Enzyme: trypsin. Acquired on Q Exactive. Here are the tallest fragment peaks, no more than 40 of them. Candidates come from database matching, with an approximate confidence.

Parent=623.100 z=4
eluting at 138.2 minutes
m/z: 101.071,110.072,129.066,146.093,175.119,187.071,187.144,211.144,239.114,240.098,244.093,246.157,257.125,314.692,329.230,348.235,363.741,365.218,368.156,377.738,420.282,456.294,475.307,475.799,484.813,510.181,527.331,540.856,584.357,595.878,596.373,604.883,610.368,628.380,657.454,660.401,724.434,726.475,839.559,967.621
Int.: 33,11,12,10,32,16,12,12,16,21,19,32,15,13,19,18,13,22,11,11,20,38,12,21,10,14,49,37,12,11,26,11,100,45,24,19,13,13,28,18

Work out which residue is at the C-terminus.
That is arginine (R).

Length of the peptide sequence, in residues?
19 residues long.

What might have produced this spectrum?
(itraq4)-TPLATIADQQQLQLS(ph)PLK(itraq4)R
Assignment confidence: secure

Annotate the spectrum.
- y1, 175.119
- y4, 657.454
- y4 2+, 329.230
- b1, 246.157
- b3, 456.294
- b4, 527.331
- b5, 628.380
- y5-H3PO4, 726.475
- y5-H3PO4 2+, 363.741
- y6-H3PO4, 839.559
- y6-H3PO4 2+, 420.282
- y7-H3PO4, 967.621
- y8-H3PO4 2+, 540.856
- y9-H3PO4 2+, 604.883
- b5-H2O, 610.368
- internal AD, 187.071
- internal PL, 211.144
- internal DQ, 244.093
- internal QQ, 257.125
- immonium Q, 101.071

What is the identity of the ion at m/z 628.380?
The peak at m/z 628.380 comes from b5, that is, the first 5 residues (TPLAT), charge 1+.

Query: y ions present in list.
y1 and y4.

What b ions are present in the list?
b1, b3, b4 and b5.